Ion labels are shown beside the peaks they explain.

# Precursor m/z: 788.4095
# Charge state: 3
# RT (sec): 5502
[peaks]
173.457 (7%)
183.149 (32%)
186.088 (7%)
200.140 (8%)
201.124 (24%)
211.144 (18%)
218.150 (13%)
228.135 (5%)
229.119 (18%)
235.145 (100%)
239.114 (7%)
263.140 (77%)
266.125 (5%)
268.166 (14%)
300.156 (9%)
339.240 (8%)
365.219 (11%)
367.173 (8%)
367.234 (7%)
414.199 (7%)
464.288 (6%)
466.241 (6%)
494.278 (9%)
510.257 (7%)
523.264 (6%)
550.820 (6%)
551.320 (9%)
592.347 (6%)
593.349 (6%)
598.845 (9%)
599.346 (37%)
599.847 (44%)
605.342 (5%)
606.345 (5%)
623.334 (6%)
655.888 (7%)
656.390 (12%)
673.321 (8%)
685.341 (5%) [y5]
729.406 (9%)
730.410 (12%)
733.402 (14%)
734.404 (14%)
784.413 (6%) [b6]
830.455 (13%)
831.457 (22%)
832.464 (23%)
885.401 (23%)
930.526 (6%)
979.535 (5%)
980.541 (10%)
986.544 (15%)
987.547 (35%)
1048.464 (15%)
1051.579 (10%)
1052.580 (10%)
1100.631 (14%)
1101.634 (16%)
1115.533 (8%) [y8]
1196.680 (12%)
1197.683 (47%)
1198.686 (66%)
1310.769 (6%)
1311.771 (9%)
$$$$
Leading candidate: KYQNLHILTHPFWYNFNK - 60%
Precursor neutral mass: 2362.207 Da

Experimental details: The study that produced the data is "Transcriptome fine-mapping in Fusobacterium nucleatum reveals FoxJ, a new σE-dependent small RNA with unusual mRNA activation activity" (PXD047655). The sample was obtained from Fusobacterium nucleatum subsp. nucleatum ATCC 23726. Experimental condition: strain: ATCC 23726; material: cells; genome: NZ_CP028109.1. The peptides result from digestion with trypsin. Fragmentation by HCD; spectra measured on Orbitrap Fusion.